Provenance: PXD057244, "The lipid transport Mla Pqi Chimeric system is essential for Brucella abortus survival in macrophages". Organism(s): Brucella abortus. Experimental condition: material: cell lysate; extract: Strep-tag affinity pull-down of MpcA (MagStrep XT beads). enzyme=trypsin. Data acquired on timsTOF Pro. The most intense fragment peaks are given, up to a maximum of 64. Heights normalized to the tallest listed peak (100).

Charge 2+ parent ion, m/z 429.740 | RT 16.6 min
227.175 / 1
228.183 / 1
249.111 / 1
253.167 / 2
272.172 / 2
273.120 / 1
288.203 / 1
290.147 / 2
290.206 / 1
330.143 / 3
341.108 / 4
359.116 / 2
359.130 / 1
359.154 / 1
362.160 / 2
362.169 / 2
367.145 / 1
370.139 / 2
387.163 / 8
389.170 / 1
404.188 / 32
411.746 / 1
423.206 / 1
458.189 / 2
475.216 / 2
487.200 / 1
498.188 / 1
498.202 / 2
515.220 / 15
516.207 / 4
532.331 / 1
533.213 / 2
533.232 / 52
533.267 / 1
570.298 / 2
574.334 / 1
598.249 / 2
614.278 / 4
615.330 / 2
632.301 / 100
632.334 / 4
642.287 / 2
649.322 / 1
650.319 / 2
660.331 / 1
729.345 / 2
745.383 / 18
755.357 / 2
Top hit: LLVEGGDR, confident
Modifications: none
Monoisotopic mass: 857.4607 Da
Explained intensity: 79%
Bond coverage: 5 of 7
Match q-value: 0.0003
Species: Brucella abortus
Fragment matches:
  290.147 y2 +DR
  404.188 y4 +GG
  533.232 y5 +E
  632.301 y6 +V
  745.383 y7 +L
  227.175 b2 +LL
  273.120 y2-NH3
  330.143 y3-NH3
  387.163 y4-NH3
  515.220 y5-H2O
  516.207 y5-NH3